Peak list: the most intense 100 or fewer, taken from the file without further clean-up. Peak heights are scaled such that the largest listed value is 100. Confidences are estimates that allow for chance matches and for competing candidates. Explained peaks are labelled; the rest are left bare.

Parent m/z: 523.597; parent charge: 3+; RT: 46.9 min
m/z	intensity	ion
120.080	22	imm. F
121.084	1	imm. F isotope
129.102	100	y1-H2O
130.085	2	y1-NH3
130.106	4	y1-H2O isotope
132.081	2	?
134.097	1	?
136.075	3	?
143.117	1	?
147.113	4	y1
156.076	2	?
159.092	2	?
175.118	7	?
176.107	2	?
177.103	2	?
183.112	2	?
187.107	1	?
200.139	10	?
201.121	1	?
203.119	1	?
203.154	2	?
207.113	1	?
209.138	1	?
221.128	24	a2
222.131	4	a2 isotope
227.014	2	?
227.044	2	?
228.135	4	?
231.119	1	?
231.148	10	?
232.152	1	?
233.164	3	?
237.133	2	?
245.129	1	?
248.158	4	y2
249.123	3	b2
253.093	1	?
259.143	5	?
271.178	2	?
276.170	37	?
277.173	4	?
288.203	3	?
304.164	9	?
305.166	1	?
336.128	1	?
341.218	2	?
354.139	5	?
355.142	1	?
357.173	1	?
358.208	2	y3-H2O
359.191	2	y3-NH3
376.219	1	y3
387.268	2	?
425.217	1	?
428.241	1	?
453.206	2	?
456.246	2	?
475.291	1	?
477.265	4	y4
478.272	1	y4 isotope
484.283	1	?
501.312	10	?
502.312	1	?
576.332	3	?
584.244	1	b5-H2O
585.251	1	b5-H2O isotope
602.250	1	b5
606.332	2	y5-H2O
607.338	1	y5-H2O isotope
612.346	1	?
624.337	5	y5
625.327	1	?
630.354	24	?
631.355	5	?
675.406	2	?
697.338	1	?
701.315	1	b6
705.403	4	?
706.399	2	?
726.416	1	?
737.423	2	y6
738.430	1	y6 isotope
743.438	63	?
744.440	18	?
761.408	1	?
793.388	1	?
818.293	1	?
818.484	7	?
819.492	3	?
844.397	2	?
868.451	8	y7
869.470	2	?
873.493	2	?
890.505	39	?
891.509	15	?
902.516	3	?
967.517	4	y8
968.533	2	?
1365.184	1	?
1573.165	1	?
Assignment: TFTDHVMLFTQTK - 99%
Monoisotopic mass: 1567.7705 Da
Backbone bonds with an ion: 9 of 12
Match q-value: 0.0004
Protein's organism: Homo sapiens
Neutral mass: 1567.769 Da

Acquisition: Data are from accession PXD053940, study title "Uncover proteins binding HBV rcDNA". The sample was taken from Homo sapiens. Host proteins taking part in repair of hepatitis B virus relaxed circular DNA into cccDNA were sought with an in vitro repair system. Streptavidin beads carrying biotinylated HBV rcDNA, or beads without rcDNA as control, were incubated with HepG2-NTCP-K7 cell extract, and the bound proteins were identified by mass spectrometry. The sample: strain: HepG2-NTCP-K7; material: cell extract; time: 5 min; extract: streptavidin bead pull-down, urea elution. The protease here was trypsin. The instrument was Orbitrap Exploris 480, and the fragmentation method was HCD.